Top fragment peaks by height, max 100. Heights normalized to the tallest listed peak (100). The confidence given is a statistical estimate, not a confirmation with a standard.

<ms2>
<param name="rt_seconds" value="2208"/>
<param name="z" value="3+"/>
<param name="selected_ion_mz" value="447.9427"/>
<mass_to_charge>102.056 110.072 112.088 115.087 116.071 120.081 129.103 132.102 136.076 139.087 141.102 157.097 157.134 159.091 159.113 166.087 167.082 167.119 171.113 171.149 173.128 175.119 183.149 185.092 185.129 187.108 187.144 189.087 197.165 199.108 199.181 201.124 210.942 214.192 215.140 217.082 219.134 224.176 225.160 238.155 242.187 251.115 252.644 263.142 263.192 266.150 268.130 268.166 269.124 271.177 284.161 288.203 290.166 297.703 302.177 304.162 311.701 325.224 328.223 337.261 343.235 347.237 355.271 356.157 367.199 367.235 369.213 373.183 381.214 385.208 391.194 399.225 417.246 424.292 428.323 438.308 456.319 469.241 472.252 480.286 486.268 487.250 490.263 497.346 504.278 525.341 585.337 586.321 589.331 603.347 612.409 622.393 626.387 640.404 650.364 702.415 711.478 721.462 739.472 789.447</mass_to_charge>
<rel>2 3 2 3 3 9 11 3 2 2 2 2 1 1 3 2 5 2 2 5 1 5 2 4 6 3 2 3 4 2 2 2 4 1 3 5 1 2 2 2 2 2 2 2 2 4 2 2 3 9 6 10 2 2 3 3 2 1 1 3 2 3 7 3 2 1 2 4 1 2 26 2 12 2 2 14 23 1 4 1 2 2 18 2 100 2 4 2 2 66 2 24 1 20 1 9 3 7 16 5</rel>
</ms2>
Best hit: KLITPSVVSERL, probability 99%
Calculated monoisotopic mass: 1340.8028 Da
Precursor error: +2.6 ppm
Bonds covered: 10 of 11
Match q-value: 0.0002
Measured neutral mass: 1340.806 Da
Explained peaks: imm E 102.06, imm R-NH3 112.09, y_1 132.10, internal-PS-CO 157.10, internal-SV-CO 159.11, internal-PS-H2O 167.08, internal-TP-CO 171.11, internal-PS 185.09, internal-SV 187.11, internal-IT-CO 187.14, internal-SE-CO 189.09, internal-TP 199.11, a_2 214.19, internal-IT 215.14, internal-SE 217.08, b_2-H2O 224.18, b_2-NH3 225.16, b_2 242.19, y_4^2 252.64, internal-PSV-H2O 266.15, y_2-NH3 271.18, internal-PSV 284.16, y_2 288.20, y_5^2 302.18, b_6-H2O^2 311.70, internal-LIT 328.22, b_3-H2O 337.26, b_3 355.27, internal-SER 373.18, internal-TPSV 385.21, internal-ITPS 399.23, y_3 417.25, a_4 428.32, b_4-H2O 438.31, b_4 456.32, internal-VSER 472.25, y_4-H2O 486.27, y_4-NH3 487.25, y_4 504.28, y_5-H2O 585.34, y_5-NH3 586.32, y_5 603.35, a_6 612.41, b_6-H2O 622.39, b_6 640.40, y_6 702.42, a_7 711.48, b_7-H2O 721.46, b_7 739.47, y_7 789.45

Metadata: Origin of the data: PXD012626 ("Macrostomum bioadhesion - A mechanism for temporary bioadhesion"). Sample: Macrostomum lignano. Conditions of this sample: strain: DV1; material: tail tissue; extract: deglycosylated. The peptides come from proteins digested with Lys-N. MS instrument: Q Exactive | fragmentation: HCD.